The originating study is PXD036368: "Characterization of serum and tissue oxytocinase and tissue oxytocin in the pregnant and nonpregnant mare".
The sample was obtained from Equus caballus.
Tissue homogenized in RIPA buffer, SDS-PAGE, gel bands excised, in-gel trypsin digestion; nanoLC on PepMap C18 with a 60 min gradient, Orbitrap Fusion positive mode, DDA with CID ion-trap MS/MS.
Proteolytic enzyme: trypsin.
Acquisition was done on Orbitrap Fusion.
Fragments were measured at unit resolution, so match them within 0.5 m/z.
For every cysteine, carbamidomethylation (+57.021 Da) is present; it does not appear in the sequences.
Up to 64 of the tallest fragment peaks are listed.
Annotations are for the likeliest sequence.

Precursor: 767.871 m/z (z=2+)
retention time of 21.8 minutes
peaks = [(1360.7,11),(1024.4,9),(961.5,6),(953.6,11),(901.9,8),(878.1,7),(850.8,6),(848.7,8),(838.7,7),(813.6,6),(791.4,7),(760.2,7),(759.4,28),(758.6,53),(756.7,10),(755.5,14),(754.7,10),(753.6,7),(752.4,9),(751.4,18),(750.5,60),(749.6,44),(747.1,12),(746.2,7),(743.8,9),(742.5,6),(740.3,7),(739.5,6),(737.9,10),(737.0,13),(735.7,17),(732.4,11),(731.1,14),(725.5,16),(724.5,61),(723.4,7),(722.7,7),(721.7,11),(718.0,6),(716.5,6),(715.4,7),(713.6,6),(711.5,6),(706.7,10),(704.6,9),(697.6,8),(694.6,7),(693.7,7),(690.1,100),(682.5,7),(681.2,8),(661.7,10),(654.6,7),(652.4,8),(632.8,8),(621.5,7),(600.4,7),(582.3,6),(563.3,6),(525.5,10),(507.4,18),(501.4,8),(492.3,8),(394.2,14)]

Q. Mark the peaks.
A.
y4+	492.3
y5+ +A	563.3
y8+ +ECT	953.6
y9+ +A	1024.4
y13++	690.1
y14++ +V	739.5
b7+	582.3
b8+ +E	711.5
b14+	1360.7
precursor-H2O++	758.6

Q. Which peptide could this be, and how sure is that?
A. GVPVSAAECTAM(+15.99)GLR (confidence 98%)

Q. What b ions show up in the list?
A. b7, b8 and b14.

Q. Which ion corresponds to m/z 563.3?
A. The peak at m/z 563.3 is the ion y5+, which here means the last 5 residues (AMGLR), charge 1+.

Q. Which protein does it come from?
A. Mitochondrial amidoxime reducing component 2 (MTARC2, F7BNX8), residues 70 to 84 (not unique: other genes encoding it, 1).